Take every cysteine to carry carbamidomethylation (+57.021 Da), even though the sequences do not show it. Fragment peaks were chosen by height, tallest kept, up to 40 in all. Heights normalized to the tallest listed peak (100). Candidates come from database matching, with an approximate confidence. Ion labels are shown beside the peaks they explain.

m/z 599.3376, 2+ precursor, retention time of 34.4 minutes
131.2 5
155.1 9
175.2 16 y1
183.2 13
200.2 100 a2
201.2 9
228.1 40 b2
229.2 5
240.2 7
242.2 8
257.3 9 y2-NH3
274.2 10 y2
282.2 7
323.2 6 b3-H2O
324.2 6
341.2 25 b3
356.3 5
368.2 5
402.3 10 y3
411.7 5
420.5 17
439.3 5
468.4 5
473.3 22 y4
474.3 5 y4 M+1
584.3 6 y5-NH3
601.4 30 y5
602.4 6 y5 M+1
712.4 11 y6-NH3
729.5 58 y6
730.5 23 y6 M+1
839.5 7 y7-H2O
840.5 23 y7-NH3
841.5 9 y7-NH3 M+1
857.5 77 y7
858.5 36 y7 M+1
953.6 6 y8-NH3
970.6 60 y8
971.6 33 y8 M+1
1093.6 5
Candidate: NLLQQQAQVR
Estimated confidence: 99%
Other contenders: none found
Modified residues: none
Theoretical neutral mass: 1196.6626 Da
Mass error: -1.6 ppm
Share of listed intensity explained: 85%
Residues whose order the peaks leave open: N1-L2

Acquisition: The peptides result from digestion with trypsin. The mass spectrometer used was Orbitrap Fusion, with HCD as the fragmentation method. Fragment masses are of low resolution, good to about 0.5 m/z.